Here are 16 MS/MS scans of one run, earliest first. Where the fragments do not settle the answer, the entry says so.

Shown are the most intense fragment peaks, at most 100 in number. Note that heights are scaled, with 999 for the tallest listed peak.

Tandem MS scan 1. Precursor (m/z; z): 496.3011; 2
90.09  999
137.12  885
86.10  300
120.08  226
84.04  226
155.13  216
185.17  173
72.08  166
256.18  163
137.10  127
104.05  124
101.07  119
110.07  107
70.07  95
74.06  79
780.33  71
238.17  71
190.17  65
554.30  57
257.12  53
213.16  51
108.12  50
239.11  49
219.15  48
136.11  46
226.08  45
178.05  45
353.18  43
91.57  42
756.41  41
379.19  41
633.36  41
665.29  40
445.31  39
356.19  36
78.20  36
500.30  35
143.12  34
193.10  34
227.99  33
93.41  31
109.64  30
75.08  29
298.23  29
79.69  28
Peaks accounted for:
155.13  y1 +K(+8)
256.18  y2 +T
500.30  y4 +LM
756.41  y6 +QQ
137.12  y1-H2O
238.17  y2-H2O
356.19  internal VQQ
72.08  imm(V)
74.06  imm(T)
84.04  imm(Q-NH3)
86.10  imm(L/I)
101.07  imm(Q)
104.05  imm(M)
Proposed peptides:
#1 K(+8)VQQLMTK(+8)	65%
Observed mass: 990.588 Da

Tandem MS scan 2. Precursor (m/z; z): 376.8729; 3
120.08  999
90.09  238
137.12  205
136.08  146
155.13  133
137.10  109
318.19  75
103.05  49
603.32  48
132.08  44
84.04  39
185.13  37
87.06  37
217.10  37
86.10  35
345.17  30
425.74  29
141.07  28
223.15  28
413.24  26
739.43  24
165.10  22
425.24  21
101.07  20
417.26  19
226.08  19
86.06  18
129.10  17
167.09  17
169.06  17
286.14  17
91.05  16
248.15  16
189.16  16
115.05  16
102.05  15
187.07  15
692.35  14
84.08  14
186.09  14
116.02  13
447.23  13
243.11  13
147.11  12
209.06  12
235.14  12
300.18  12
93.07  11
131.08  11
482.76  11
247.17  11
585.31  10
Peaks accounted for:
155.13  y1 +K(+8)
318.19  y2 +Y
417.26  y3 +V
603.32  y5 +GE
739.43  y6 +K(+8)
137.12  y1-H2O
300.18  y2-H2O
585.31  y5-H2O
425.24  y7-H2O++
425.74  y7-NH3++
482.76  y8-NH3++
169.06  internal GE-H2O
187.07  internal GE
243.11  internal NQ
286.14  internal GEV
84.04  imm(E-H2O)
87.06  imm(N)
101.07  imm(Q)
102.05  imm(E)
120.08  imm(F)
136.08  imm(Y)
Proposed peptides:
#1 FNQK(+8)GEVYK(+8)	99%
Explained intensity: 67%
Taxon: Homo sapiens
Observed mass: 1127.597 Da
Stretches of unproven order: F1-Q3, G5-E6

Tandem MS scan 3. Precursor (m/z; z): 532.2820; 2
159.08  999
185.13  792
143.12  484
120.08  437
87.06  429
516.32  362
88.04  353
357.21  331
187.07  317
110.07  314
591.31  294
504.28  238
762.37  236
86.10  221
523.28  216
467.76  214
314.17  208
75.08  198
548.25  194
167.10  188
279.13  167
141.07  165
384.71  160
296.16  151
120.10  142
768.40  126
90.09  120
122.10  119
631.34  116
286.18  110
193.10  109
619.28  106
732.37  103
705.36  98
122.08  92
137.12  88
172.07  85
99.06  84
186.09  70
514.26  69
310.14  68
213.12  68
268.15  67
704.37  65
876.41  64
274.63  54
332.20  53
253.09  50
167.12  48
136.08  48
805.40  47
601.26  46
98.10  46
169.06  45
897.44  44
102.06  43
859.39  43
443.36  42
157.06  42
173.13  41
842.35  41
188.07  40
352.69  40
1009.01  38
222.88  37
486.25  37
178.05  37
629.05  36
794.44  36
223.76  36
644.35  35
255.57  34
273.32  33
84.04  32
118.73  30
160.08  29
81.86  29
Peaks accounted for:
185.13  y1 +R(+10)
332.20  y2 +F
516.32  y4 +AI
631.34  y5 +D
768.40  y6 +H
384.71  y6++
467.76  y7++ +R(+10)
296.16  b2 +ER(+10)
548.25  b4 +HD
274.63  b4++
619.28  b5 +A
310.14  b5++
732.37  b6 +I
167.12  y1-H2O
279.13  b2-NH3
601.26  b5-H2O
102.06  a1
704.37  a6
523.28  precursor-H2O++
84.04  imm(E-H2O)
86.10  imm(L/I)
88.04  imm(D)
110.07  imm(H)
120.08  imm(F)
Proposed peptides:
#1 ER(+10)HDAIFR(+10)	99%
Explained intensity: 41%
Taxon: Homo sapiens
Observed mass: 1062.549 Da
Stretches of unproven order: none

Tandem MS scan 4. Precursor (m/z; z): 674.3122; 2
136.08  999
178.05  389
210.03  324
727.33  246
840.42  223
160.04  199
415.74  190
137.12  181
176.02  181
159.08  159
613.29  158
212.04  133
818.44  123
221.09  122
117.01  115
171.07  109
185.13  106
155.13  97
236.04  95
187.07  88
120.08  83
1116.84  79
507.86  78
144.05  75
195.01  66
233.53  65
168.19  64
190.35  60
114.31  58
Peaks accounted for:
185.13  y1 +R(+10)
613.29  y6
727.33  y7 +N
840.42  y8 +L
159.08  b2 +TG
136.08  imm(Y)
Proposed peptides:
#1 TGYGELNGNAGER(+10)	90%
Explained intensity: 39%
Taxon: Homo sapiens
Observed mass: 1346.610 Da
Stretches of unproven order: T1-G2, Y3-E5, G8-E12

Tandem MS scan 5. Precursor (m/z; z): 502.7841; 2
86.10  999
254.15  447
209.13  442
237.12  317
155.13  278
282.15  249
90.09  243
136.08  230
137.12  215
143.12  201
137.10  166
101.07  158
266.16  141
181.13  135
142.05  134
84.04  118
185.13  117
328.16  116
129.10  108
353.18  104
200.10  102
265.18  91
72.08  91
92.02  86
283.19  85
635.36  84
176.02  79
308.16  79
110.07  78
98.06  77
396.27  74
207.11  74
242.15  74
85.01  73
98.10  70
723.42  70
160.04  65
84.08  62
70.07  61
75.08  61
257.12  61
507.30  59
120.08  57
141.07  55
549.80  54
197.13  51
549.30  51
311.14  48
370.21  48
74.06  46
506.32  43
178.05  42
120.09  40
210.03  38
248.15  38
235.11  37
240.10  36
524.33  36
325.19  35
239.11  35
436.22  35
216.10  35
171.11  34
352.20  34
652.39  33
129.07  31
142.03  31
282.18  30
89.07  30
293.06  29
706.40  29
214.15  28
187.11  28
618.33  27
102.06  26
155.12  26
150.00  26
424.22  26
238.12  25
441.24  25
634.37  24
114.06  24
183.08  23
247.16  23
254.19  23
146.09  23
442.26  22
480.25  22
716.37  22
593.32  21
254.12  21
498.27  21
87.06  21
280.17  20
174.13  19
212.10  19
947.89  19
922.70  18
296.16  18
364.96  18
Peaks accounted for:
185.13  y1 +R(+10)
242.15  y2 +G
635.36  y5 +K(+8)QE
706.40  y6 +A
370.21  b4
506.32  b5 +K(+8)
634.37  b6 +Q
618.33  y5-NH3
282.15  b3-NH3
352.20  b4-H2O
353.18  b4-NH3
84.04  imm(E-H2O)
86.10  imm(L/I)
87.06  imm(N)
101.07  imm(Q)
102.06  imm(E)
Proposed peptides:
#1 ANLAK(+8)QEGR(+10)	45%
Observed mass: 1003.554 Da

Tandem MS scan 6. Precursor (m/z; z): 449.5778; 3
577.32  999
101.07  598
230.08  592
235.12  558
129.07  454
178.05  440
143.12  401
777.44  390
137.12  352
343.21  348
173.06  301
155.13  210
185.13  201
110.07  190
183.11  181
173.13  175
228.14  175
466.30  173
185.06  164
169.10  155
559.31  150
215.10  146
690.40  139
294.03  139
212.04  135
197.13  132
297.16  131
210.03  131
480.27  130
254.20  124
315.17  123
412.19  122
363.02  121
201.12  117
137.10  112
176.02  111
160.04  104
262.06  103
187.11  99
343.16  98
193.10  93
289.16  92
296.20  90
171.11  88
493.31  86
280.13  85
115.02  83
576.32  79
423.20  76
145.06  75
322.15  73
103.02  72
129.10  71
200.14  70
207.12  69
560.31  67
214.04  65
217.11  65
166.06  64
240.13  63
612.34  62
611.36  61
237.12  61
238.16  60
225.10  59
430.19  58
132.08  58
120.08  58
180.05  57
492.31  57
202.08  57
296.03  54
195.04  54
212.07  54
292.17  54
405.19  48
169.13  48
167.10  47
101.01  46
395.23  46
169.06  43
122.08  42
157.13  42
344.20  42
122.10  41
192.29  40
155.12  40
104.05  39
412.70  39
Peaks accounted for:
155.13  y1 +K(+8)
343.21  y3 +ST
480.27  y4 +H
577.32  y5 +P
289.16  y5++
690.40  y6 +I
777.44  y7 +S
129.07  b2 +GA
228.14  b3 +V
343.16  b4 +D
137.12  y1-H2O
238.16  y2-H2O
559.31  y5-H2O
101.07  a2
200.14  a3
315.17  a4
230.08  internal DGG
322.15  internal PHS
423.20  internal PHST
110.07  imm(H)
Proposed peptides:
#1 GAVDGGLSIPHSTK(+8)	99%
Explained intensity: 42%
Taxon: Homo sapiens
Observed mass: 1345.712 Da
Stretches of unproven order: G1-A2, G5-L7, S12-T13

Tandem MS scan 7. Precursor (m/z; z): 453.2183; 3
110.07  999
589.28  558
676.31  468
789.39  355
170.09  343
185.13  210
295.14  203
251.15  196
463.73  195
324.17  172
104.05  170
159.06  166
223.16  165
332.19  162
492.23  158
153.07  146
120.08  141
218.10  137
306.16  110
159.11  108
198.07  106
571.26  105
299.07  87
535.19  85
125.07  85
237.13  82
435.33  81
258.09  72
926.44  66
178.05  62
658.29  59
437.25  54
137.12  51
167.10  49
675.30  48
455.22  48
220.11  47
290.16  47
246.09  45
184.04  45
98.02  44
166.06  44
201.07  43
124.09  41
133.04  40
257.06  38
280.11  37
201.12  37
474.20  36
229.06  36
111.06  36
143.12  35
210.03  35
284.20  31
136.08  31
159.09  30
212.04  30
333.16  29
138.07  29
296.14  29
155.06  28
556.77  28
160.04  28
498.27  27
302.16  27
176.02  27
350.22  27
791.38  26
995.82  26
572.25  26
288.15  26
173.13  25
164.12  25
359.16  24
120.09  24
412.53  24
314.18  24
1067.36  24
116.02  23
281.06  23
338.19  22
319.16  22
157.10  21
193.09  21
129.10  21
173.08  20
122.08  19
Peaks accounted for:
185.13  y1 +R(+10)
332.19  y2 +F
492.23  y3 +C(cam)
589.28  y4 +P
295.14  y4++
676.31  y5 +S
789.39  y6 +L
926.44  y7 +H
463.73  y7++
556.77  y9++ +SV
246.09  b2 +NM
572.25  y4-NH3
658.29  y5-H2O
455.22  y7-NH3++
229.06  b2-NH3
333.16  b6-NH3++
218.10  a2
173.13  internal LS-CO
201.12  internal LS
223.16  internal HL-CO
237.13  internal VH
251.15  internal HL
258.09  internal PC(cam)
306.16  internal SVH-H2O
324.17  internal SVH
350.22  internal VHL
437.25  internal SVHL
104.05  imm(M)
110.07  imm(H)
120.08  imm(F)
133.04  imm(C(cam))
Proposed peptides:
#1 NMSVHLSPC(cam)FR(+10)	99%
Explained intensity: 65%
Taxon: Homo sapiens
Observed mass: 1356.633 Da
Stretches of unproven order: N1-M2, S3-V4

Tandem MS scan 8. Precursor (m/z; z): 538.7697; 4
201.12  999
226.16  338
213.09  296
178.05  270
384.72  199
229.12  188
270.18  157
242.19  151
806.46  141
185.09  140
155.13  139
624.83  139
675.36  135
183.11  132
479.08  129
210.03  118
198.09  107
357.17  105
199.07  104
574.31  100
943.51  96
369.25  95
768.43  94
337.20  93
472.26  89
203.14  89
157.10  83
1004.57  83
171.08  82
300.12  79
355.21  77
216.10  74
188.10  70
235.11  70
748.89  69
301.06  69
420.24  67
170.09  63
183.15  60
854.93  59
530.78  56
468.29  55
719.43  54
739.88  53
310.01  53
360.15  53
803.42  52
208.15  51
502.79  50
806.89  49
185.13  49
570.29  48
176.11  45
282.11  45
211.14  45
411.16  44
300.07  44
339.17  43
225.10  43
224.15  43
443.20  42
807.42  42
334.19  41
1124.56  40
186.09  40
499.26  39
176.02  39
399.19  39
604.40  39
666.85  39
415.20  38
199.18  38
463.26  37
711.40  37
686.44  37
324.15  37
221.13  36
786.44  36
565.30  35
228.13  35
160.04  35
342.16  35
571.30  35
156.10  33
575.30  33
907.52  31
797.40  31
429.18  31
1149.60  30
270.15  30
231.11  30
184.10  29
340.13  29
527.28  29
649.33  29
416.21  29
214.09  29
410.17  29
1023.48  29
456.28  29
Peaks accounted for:
155.13  y1 +K(+8)
226.16  y2 +A
355.21  y3 +E
468.29  y4 +I
604.40  y5 +K(+8)
719.43  y6 +D
806.46  y7 +S
943.51  y8 +H
472.26  y8++
574.31  y10++ +GF
624.83  y11++ +T
675.36  y12++ +T
748.89  y13++ +F
854.93  y15++ +PD
570.29  y15+++
229.12  b2 +DL
357.17  b3 +Q
208.15  y2-H2O
337.20  y3-H2O
565.30  y10-H2O++
739.88  y13-H2O++
797.40  y14-H2O++
339.17  b3-H2O
201.12  a2
157.10  internal SP-CO
185.09  internal SP
188.10  internal QS-CO
198.09  internal QS-H2O
213.09  internal PD
216.10  internal QS
225.10  internal HS
282.11  internal SPD-H2O
300.12  internal SPD
340.13  internal HSD
342.16  internal GFH
360.15  internal PDF
Proposed peptides:
#1 DLQSPDFTTGFHSDK(+8)IEAK(+8)	99%
Explained intensity: 53%
Taxon: Homo sapiens
Observed mass: 2151.050 Da
Stretches of unproven order: D1-L2, P5-D6, G10-F11

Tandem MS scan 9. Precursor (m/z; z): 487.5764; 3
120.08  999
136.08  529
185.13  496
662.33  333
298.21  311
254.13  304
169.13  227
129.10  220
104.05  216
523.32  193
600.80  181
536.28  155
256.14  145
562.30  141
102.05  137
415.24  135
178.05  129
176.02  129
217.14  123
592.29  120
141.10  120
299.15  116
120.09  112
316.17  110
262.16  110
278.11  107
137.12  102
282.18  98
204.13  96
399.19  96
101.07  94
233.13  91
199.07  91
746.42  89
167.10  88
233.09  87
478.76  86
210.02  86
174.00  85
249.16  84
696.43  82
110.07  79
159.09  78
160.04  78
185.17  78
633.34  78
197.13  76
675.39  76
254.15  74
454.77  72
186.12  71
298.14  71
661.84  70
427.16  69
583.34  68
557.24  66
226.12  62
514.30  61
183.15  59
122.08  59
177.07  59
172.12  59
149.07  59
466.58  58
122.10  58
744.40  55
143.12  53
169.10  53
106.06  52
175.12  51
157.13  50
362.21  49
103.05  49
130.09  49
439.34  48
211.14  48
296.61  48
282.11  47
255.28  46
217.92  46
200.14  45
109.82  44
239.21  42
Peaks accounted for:
185.13  y1 +R(+10)
316.17  y2 +M
415.24  y3 +V
562.30  y4 +F
675.39  y5 +L
478.76  y7++ +R(+10)D
536.28  y8++ +D
600.80  y9++ +E
592.29  y9-NH3++
197.13  b2-CH4SO
233.13  a2
102.05  imm(E)
104.05  imm(M)
120.08  imm(F)
Proposed peptides:
#1 M(ox)LEDR(+10)DLFVMR(+10)	99%
Explained intensity: 31%
Taxon: Homo sapiens
Observed mass: 1459.707 Da
Stretches of unproven order: M1-L2, R5-D6

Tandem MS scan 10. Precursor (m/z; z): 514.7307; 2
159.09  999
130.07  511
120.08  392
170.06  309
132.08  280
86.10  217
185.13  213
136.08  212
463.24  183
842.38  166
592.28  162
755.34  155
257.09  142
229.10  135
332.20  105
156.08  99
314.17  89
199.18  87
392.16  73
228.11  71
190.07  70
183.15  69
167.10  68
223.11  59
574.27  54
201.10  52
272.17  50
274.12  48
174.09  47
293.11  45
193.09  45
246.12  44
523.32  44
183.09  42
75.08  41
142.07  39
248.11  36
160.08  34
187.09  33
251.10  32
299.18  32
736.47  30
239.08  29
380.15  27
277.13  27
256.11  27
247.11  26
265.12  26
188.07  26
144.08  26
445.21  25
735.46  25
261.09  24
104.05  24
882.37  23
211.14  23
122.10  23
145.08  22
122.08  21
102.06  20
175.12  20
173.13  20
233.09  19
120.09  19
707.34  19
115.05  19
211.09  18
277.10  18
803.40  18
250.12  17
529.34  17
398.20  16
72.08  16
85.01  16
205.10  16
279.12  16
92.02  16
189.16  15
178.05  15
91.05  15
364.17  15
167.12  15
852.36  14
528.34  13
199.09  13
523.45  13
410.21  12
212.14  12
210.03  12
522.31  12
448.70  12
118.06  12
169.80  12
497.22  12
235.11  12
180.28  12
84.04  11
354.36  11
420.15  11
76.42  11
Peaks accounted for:
185.13  y1 +R(+10)
332.20  y2 +F
463.24  y3 +M
592.28  y4 +E
755.34  y5 +Y
842.38  y6 +S
274.12  b2 +WS
167.12  y1-H2O
574.27  y4-H2O
256.11  b2-H2O
246.12  a2
223.11  internal SY-CO
233.09  internal EM-CO
251.10  internal SY
261.09  internal EM
265.12  internal YE-CO
279.12  internal MF
293.11  internal YE
380.15  internal SYE
84.04  imm(E-H2O)
102.06  imm(E)
104.05  imm(M)
120.08  imm(F)
136.08  imm(Y)
159.09  imm(W)
Proposed peptides:
#1 WSYEMFR(+10)	99%
Explained intensity: 46%
Taxon: Homo sapiens
Observed mass: 1027.447 Da
Stretches of unproven order: none

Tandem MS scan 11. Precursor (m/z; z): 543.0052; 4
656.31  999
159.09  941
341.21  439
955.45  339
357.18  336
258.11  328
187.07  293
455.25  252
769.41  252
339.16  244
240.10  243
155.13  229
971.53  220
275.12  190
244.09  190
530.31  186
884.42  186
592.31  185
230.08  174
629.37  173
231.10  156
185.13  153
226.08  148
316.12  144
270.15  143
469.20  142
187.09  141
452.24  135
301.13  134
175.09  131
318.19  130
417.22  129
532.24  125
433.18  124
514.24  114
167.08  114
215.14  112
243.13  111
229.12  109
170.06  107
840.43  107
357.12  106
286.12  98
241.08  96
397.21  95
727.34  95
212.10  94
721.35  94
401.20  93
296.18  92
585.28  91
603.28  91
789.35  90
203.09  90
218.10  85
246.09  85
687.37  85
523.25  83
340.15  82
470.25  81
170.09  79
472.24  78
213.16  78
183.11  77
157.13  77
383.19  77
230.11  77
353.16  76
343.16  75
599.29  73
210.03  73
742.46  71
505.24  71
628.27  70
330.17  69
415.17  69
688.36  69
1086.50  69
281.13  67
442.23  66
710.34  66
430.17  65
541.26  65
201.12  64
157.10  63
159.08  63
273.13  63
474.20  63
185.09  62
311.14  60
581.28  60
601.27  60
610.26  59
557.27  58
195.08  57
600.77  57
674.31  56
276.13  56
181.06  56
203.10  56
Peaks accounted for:
155.13  y1 +K(+8)
318.19  y2 +Y
455.25  y3 +H
592.31  y4 +H
721.35  y5 +E
884.42  y6 +Y
955.45  y7 +A
1086.50  y8 +M
600.77  y9++ +N
258.11  b2 +QE
357.18  b3 +V
541.26  b5 +PS
727.34  b6 +W
840.43  b7 +L
240.10  b2-H2O
241.08  b2-NH3
339.16  b3-H2O
340.15  b3-NH3
523.25  b5-H2O
230.11  a2
159.09  imm(W)
Proposed peptides:
#1 QEVPSWLENMAYEHHYK(+8)	99%
Explained intensity: 31%
Observed mass: 2167.992 Da
Stretches of unproven order: Q1-E2, P4-S5

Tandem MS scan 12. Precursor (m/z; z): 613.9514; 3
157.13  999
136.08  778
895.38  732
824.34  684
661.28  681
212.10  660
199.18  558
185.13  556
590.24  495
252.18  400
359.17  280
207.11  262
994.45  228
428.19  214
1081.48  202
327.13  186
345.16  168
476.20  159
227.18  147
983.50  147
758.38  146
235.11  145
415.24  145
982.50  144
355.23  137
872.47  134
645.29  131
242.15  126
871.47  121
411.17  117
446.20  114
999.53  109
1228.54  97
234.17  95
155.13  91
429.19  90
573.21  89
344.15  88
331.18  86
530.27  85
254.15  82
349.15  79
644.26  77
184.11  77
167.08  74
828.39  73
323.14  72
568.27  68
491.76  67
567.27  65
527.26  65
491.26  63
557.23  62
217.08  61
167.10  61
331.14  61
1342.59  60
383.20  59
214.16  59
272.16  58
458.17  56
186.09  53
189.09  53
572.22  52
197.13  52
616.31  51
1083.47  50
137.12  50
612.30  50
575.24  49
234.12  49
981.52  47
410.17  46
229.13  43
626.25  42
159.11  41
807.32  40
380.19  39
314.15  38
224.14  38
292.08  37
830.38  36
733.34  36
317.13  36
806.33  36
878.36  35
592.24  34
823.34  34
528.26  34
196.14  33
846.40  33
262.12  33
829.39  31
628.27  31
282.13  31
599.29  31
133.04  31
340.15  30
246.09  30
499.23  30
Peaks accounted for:
345.16  y2 +C(cam)R(+10)
476.20  y3 +M
590.24  y4 +N
661.28  y5 +A
331.14  y5++
824.34  y6 +Y
895.38  y7 +A
994.45  y8 +V
1081.48  y9 +S
1228.54  y10 +F
1342.59  y11 +N
185.13  b2 +AI
272.16  b3 +S
612.30  b6 +EPN
846.40  b8 +FS
573.21  y4-NH3
644.26  y5-NH3
807.32  y6-NH3
878.36  y7-NH3
254.15  b3-H2O
383.20  b4-H2O
828.39  b8-H2O
157.13  a2
184.11  internal PN-CO
186.09  internal AN
189.09  internal SE-CO
207.11  internal FS-CO
212.10  internal PN
217.08  internal SE
234.12  internal NF-CO
235.11  internal FS
246.09  internal NM
262.12  internal NF
292.08  internal MC(cam)
317.13  internal ANM
349.15  internal NFS
359.17  internal PNF
446.20  internal PNFS
616.31  internal PNFSVA
133.04  imm(C(cam))
136.08  imm(Y)
Proposed peptides:
#1 AISEPNFSVAYANMC(cam)R(+10)	99%
Explained intensity: 62%
Taxon: Homo sapiens
Observed mass: 1838.832 Da
Stretches of unproven order: A1-I2, E4-P5, C15-R16

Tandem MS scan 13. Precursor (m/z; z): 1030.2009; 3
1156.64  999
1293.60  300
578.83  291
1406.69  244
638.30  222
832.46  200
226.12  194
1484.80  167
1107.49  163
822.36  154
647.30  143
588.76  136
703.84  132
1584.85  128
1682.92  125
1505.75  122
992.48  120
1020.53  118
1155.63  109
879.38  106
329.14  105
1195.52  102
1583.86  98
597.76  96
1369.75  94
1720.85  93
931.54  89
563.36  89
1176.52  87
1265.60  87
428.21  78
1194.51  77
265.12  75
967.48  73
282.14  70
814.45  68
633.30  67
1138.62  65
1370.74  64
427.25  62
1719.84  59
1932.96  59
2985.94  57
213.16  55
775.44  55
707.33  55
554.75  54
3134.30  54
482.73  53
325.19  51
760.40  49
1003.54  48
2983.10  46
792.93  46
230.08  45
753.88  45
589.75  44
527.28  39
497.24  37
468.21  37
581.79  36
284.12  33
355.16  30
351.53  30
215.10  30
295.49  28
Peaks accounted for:
563.36  y4
775.44  y6 +PD
832.46  y7 +G
931.54  y8 +V
1156.64  y10 +PQ
578.83  y10++
1369.75  y12 +NV
1484.80  y13 +D
1583.86  y14 +V
1682.92  y15 +V
282.14  b2 +DR(+10)
707.33  b6
822.36  b7 +D
879.38  b8 +G
992.48  b9 +I
1107.49  b10 +D
1194.51  b11 +S
597.76  b11++
1293.60  b12 +V
647.30  b12++
1406.69  b13 +I
703.84  b13++
1505.75  b14 +V
1719.84  b16 +VD
1932.96  b18 +NV
814.45  y7-H2O
1138.62  y10-H2O
265.12  b2-NH3
1176.52  b11-H2O
588.76  b11-H2O++
638.30  b12-H2O++
1265.60  a12
213.16  internal VI
215.10  internal VD
226.12  internal PQ
230.08  internal DN
325.19  internal VPQ
329.14  internal QEA
355.16  internal PQE
427.25  internal IVVD
428.21  internal VVDN
1195.52  b11 isotope
1584.85  y14 isotope
1720.85  b16 isotope
Proposed peptides:
#1 DR(+10)PQEADGIDSVIVVDNVPQVGPDR(+10)LEK(+8)	99%
Explained intensity: 83%
Taxon: Homo sapiens
Observed mass: 3087.581 Da
Stretches of unproven order: D1-R2, P3-A6, N17-V18, P19-Q20, P23-D24, R25-K28

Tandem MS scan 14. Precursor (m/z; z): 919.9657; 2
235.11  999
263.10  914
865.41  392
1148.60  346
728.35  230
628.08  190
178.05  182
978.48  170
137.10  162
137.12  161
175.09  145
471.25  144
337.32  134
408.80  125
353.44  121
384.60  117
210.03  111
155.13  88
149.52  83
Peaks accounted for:
155.13  y1 +K(+8)
471.25  y4 +NMA
728.35  y6 +EQ
865.41  y7 +H
978.48  y8 +L
1148.60  y10 +GL
263.10  b2 +DF
137.12  y1-H2O
235.11  a2
Proposed peptides:
#1 DFIDSLGLLHEQNMAK(+8)	90%
Explained intensity: 72%
Taxon: Homo sapiens
Observed mass: 1837.917 Da
Stretches of unproven order: D1-F2, I3-L6, G7-L8, E11-Q12, N13-A15

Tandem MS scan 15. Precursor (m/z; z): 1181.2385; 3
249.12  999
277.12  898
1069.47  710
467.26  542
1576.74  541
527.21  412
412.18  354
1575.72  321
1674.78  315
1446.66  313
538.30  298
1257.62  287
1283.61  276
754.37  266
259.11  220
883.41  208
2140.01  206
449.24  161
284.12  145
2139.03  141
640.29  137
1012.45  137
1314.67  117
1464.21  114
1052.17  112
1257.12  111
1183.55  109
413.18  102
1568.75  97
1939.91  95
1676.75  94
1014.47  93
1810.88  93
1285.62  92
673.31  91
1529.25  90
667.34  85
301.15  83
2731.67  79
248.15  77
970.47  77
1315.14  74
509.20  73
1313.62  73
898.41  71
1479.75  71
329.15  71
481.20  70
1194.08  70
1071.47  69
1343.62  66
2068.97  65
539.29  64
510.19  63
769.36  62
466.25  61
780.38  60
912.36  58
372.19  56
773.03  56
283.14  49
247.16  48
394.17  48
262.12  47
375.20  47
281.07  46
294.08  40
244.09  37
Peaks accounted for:
467.26  y4
538.30  y5 +A
667.34  y6 +E
754.37  y7 +S
883.41  y8 +E
1012.45  y9 +E
1069.47  y10 +G
1283.61  y12 +TL
1446.66  y13 +Y
1575.72  y14 +E
1674.78  y15 +V
1810.88  y16 +K(+8)
2139.03  y19 +AEQ
1257.12  y23++
1576.74  y29++
277.12  b2 +EF
673.31  b6
259.11  b2-H2O
372.19  b3-H2O
898.41  b8-H2O
1529.25  b28-H2O++
249.12  a2
244.09  internal QD
283.14  internal PGQ
284.12  internal PEG
329.15  internal AEQ
375.20  internal GAFV
412.18  internal PEGQ
527.21  internal PEGQD
640.29  internal PEGQDI
1257.62  y23++ isotope
Proposed peptides:
#1 EFLPEGQDIGAFVAEQK(+8)VEYTLGEESEAPGQR(+10)	99%
Explained intensity: 74%
Taxon: Homo sapiens
Observed mass: 3540.694 Da
Stretches of unproven order: E1-F2, P4-G6, Q7-I9, G10-V13, A14-Q16, T21-L22, P29-R32

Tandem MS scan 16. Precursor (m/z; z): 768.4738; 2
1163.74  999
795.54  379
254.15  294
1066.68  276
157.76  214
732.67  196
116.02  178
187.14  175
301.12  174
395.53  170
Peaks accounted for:
795.54  y7
1066.68  y10 +GTI
1163.74  y11 +P
254.15  b3-H2O
Proposed peptides:
#1 ASITPGTILIILTGR(+10)	60%
Observed mass: 1534.933 Da

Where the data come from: In terms of species, the sample is from Homo sapiens. The study identifies proteins bound to the translation initiation factor eIF4A1 in HEK293 cells. Lysates from unlabelled naive cells and heavy-labelled cells expressing SBP-tagged eIF4A1 were subjected to streptavidin pulldown and pooled for a single SILAC LC-MS/MS analysis. The sample: strain: HEK293; material: cells; extract: streptavidin pulldown; silac mix: light naive cells vs heavy SBP-tagged eIF4A1-expressing cells. The proteins were cleaved with trypsin. The measurements were made on Q Exactive.